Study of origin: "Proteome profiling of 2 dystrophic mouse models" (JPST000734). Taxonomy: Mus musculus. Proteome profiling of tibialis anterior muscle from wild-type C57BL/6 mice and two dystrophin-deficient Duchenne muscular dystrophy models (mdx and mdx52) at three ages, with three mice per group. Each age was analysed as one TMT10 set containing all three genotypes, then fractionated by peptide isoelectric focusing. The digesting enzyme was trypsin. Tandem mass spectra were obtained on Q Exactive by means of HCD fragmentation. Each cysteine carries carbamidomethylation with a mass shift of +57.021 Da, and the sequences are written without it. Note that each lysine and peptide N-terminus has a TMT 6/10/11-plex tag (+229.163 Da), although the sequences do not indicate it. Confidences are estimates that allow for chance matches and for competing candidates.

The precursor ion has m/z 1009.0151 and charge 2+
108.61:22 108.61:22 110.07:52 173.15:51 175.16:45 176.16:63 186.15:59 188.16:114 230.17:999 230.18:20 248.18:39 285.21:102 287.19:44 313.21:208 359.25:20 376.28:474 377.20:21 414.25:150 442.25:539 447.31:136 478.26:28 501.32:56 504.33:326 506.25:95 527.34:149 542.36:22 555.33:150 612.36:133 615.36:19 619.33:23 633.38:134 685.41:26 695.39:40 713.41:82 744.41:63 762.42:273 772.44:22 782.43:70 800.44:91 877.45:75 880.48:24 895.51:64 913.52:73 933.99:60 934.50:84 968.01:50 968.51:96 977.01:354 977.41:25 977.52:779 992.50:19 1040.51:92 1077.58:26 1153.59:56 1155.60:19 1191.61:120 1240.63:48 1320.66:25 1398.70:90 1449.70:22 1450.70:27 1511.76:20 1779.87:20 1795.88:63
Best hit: M(ox)EIGTSLYDEEGAK
Posterior probability: 0.99
Mods: oxidation on M1
Calculated monoisotopic mass: 2016.0127 Da
Cleavages seen: 12 of 13
Protein: Phosphoglycerate kinase 1 (Pgk1, P09411)
Residues whose order the peaks leave open: G4-T5
Assigned peaks: 230.17 [cleaved tag], 359.25 [y(1)-NH3], 376.28 [y(1)], 377.20 [b(1)], 442.25 [b(2)-CH4SO], 447.31 [y(2)], 478.26 [a(2)], 504.33 [y(3)], 506.25 [b(2)], 555.33 [b(3)-CH4SO], 612.36 [b(4)-CH4SO], 615.36 [y(4)-H2O], 619.33 [b(3)], 633.38 [y(4)], 713.41 [b(5)-CH4SO], 744.41 [y(5)-H2O], 762.42 [y(5)], 800.44 [b(6)-CH4SO], 877.45 [y(6)], 913.52 [b(7)-CH4SO], 977.01 [precursor-CH4SO++], 977.52 [b(7)], 1040.51 [y(7)], 1153.59 [y(8)], 1191.61 [b(9)-CH4SO], 1240.63 [y(9)], 1398.70 [y(11)], 1449.70 [b(11)-CH4SO], 1450.70 [b(11)-CH4SO isotope]